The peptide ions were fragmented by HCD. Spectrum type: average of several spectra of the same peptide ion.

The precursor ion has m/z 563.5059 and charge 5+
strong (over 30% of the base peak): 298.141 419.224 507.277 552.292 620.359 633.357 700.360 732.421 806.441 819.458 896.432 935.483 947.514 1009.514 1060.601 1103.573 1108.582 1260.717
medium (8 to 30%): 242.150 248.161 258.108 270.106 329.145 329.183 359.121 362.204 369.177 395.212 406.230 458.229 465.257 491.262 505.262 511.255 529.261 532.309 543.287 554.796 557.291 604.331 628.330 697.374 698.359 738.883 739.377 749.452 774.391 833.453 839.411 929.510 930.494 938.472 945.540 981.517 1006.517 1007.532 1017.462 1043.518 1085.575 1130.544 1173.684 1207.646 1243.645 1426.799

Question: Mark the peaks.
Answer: y(2) (248.161); int(PAE) (298.141); int(QEA) (329.145); b(3) (329.183); y(7)-NH3²⁺ (395.212); y(4) (406.230); b(4) (458.229); y(5) (507.277); b(5)-H2O (511.255); b(5) (529.261); y(10)-H2O²⁺ (543.287); y(10)²⁺ (552.292); y(6) (620.359); b(6) (628.330); int(PAEWLT) (698.359); y(7) (806.441); y(8) (935.483); y(9) (1006.517); y(9) iso1 (1007.532); y(10)-H2O (1085.575); y(10) (1103.573); y(13) (1426.799)

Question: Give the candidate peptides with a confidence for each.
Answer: SLQEAVM[Oxidation]EEIIKPILPAEWLTSATK, 95%

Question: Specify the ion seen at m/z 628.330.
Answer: The annotation at m/z 628.330 is b(6), which stands for the first 6 residues (SLQEAV), charge 1+.